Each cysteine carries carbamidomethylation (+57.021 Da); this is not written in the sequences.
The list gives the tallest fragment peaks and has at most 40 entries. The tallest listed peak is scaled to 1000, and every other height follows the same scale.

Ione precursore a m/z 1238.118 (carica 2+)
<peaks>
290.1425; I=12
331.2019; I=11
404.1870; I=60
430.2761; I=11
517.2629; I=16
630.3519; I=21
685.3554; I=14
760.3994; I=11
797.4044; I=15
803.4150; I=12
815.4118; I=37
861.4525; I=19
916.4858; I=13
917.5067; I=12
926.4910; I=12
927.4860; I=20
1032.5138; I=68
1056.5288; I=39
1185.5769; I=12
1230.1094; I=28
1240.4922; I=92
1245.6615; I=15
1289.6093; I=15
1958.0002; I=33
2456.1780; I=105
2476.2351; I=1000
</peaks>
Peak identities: 430.2761: y4, 797.4044: b8-H2O, 803.4150: y7, 815.4118: b8, 916.4858: y8, 1245.6615: y11, 1958.0002: y18
Peptide call: IETSSPTVTEGQTLDLNCVVVGR - fairly confident, 90%
Modified residues: only the fixed ones
Theoretical neutral mass: 2474.2323 Da
Matched intensity: 8%
Bonds covered: 6 of 22
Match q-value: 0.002
Source protein: Basement membrane-specific heparan sulfate proteoglycan core protein (Hspg2, E9PZ16)
Organism: Mus musculus
Residues whose order the peaks leave open: I1-S5, P6-V8, T9-Q12, T13-D15, N17-V19, V20-R23

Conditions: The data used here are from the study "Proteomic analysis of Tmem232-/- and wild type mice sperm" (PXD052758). Sample organism: Mus musculus. Sample conditions: material: sperm from caudal epididymis; time: 8 weeks old; multiplexed genotypes: Tmem232 knockout and wild type. Digested with trypsin. The peptides were measured on timsTOF Pro. Fragment m/z values are singly charged equivalents where a charge could be assigned, and as recorded otherwise.